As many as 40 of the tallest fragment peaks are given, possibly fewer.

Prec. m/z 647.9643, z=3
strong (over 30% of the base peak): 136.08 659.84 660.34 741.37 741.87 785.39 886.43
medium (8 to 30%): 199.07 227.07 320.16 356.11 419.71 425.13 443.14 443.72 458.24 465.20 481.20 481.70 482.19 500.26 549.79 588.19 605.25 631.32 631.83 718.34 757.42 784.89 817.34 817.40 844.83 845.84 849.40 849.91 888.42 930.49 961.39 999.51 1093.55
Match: EDESYGYVLPNHMM[+15.9949]LK
Reliability: 0.65
Close rivals: EDESYGYVLPNHM[+15.9949]MLK [0.30]
Organism: Homo sapiens | Precursor neutral mass: 1940.871 Da
Peak labels (first sequence): y7 at 886.43, y7^2 at 443.72, y8 at 999.51, y8^2 at 500.26, y9^2 at 549.79, y10^2 at 631.32, y11^2 at 659.84, y12^2 at 741.37, y13^2 at 784.89, y14^2 at 849.40, b2-18 at 227.07, b3-18 at 356.11, b4-18 at 443.14, int GYV at 320.16, Imm-Y at 136.08, y10^2 M+1 at 631.83, y11^2 M+1 at 660.34, y12^2 M+1 at 741.87, y13^2 M+1 at 785.39, y14^2 M+1 at 849.91

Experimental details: The sample analysed here came from Homo sapiens. Proteolytic enzyme: trypsin. Fragmentation method: HCD.